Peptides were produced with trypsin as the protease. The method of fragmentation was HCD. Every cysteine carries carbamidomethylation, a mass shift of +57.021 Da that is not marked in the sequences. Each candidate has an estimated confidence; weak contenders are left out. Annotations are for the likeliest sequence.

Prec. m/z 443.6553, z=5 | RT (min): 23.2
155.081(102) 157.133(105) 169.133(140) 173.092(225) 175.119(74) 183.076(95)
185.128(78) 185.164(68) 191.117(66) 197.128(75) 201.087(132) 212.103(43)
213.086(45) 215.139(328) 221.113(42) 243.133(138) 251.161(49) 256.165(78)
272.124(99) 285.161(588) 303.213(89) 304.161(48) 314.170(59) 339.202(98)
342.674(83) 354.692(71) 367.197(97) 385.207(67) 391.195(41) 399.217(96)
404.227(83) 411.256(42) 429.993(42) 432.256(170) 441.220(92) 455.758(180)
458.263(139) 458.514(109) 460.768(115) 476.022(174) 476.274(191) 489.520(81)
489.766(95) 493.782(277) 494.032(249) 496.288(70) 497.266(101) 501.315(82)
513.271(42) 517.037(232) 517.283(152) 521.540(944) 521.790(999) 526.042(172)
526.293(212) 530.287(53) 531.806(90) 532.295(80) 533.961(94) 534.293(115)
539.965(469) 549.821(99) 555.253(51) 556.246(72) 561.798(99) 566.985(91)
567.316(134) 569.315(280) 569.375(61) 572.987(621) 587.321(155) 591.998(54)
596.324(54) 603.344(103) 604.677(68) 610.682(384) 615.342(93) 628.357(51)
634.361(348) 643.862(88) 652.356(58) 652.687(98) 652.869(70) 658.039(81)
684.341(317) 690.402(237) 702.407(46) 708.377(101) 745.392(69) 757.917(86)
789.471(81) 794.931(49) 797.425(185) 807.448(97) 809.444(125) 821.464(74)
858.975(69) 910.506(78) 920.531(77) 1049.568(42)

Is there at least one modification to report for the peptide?
No.

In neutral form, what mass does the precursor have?
2213.240 Da, the result of (m/z minus 1.00728) times 5.

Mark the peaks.
| m/z | ion |
|---|---|
| 303.213 | y_2 +RK |
| 432.256 | y_3 +E |
| 569.315 | y_4 +H |
| 285.161 | y_4 2+ |
| 684.341 | y_5 +D |
| 342.674 | y_5 2+ |
| 797.425 | y_6 +L |
| 399.217 | y_6 2+ |
| 910.506 | y_7 +I |
| 455.758 | y_7 2+ |
| 513.271 | y_8 2+ +D |
| 561.798 | y_9 2+ +P |
| 745.392 | y_12 2+ +RPN |
| 497.266 | y_12 3+ |
| 809.444 | y_13 2+ +K |
| 539.965 | y_13 3+ |
| 858.975 | y_14 2+ +V |
| 572.987 | y_14 3+ |
| 610.682 | y_15 3+ +L |
| 634.361 | y_16 3+ +A |
| 658.039 | y_17 3+ +A |
| 243.133 | b_2 +LE |
| 314.170 | b_3 +A |
| 385.207 | b_4 +A |
| 652.869 | b_12 2+ |
| 367.197 | b_4-H2O |
| 643.862 | b_12-H2O 2+ |
| 215.139 | a_2 |
| 256.165 | AAL internal |
| 272.124 | EAA internal |

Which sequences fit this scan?
LEAALVKRPNPDILDHERK [confident]

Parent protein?
Serine/arginine repetitive matrix protein 2 (SRRM2, Q9UQ35), residues 45 to 63.

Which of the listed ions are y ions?
y2, y3, y4, y5, y6, y7, y8, y9, y12, y13, y14, y15, y16 and y17.

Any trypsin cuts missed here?
2 altogether: after K7 and R18.